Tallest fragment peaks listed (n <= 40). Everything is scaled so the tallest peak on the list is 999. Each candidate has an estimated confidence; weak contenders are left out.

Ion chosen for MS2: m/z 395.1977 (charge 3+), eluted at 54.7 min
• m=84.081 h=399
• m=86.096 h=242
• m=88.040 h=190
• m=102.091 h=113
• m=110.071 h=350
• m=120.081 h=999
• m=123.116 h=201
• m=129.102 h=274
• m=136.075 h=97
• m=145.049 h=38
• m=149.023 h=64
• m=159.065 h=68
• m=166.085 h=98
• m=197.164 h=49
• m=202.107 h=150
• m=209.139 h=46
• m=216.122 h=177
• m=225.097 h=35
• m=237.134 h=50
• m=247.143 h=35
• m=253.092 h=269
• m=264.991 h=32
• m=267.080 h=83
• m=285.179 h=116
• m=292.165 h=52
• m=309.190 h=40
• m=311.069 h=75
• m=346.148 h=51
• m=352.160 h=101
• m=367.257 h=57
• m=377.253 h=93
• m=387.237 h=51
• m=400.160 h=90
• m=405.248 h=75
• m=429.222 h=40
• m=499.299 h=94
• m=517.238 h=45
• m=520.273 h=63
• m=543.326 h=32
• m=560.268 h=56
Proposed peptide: KYIDFDHVF (0.99)
Elemental formula: C58H78N12O15
Share of listed intensity explained: 65%
Bond coverage: 5 of 8
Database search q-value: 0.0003
Observed mass: 1182.571 Da
Order taken from the database: K1-Y2, D6-V8
Identified fragments: 120.08 imm F | 84.08 imm K-NH3 | 110.07 imm H | 253.09 DH internal | 86.10 imm L/I | 88.04 imm D | 352.16 DHV internal | 166.09 y1 | 136.08 imm Y | 377.25 a3 | 400.16 FDH internal | 405.25 b3 | 520.27 b4 | 292.17 b2 | 387.24 b3-H2O | 237.13 HV internal | 209.14 HV-CO internal | 517.24 y4 | 225.10 DH-CO internal | 247.14 y2-H2O

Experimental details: Species sampled: Homo sapiens. No enzymatic digestion preceded the measurement of these peptides. Data were collected on Q Exactive.